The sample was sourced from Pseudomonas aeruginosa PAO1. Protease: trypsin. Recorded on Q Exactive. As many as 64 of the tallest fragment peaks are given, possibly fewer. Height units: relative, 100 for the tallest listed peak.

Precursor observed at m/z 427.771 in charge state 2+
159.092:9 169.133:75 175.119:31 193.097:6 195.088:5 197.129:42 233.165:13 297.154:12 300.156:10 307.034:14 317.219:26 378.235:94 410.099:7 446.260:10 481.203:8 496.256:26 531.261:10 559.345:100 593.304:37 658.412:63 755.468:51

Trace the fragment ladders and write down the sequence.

At charge 2+, a precursor m/z of 427.771 gives a neutral mass of 853.527 Da.

y series, C-terminal residue first, counted from water plus a proton (19.018):
y ion 317.219: +298.201 = a gap that this step does not resolve
y ion 446.260: +129.041 = E
y ion 559.345: +113.085 = L/I
y ion 658.412: +99.067 = V
y ion 755.468: +97.056 = P
MH+ minus the last y ion: 99.07 = V

The steps fix VPVLE[298.201 Da], where a mass stands for residues that they leave open. Any L could be I.

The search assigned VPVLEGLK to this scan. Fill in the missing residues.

- GLK: calculated 298.200, observed 298.201
Its calculated mass is 853.527 Da, and the precursor gives 853.527.

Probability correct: 0.99
Explained peaks: 169.133 (a2), 197.129 (b2), 300.156 (internal LEG), 317.219 (y3), 378.235 (y7++), 446.260 (y4), 559.345 (y5), 658.412 (y6), 755.468 (y7)